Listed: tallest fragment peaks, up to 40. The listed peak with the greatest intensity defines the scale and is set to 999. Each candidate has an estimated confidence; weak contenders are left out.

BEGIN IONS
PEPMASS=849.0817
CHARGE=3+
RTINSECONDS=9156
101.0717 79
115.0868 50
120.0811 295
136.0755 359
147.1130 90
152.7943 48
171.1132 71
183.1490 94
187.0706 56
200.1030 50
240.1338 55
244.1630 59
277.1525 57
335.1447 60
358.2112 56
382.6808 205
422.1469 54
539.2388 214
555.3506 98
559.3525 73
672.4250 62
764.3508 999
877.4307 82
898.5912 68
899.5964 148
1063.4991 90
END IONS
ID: FGNTPFLFPLYGQGEIPQGFC[Carbamidomethyl]R
How sure: 60%
Runners-up: none
Measured neutral mass: 2544.223 Da
Matched peaks: 335.1447 is y2, 539.2388 is y4, 764.3508 is y6, 382.6808 is y6++, 877.4307 is y7, 1063.4991 is y9, 187.0706 is internal GE, 277.1525 is internal LY, 358.2112 is internal PFL, 101.0717 is imm(Q), 120.0811 is imm(F), 136.0755 is imm(Y)

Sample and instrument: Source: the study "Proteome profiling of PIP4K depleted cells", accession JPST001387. The sample was prepared from Homo sapiens. Experimental condition: strain: U2OS; material: cells. Digestion of the proteins employed trypsin. The mass spectrometer was Q Exactive.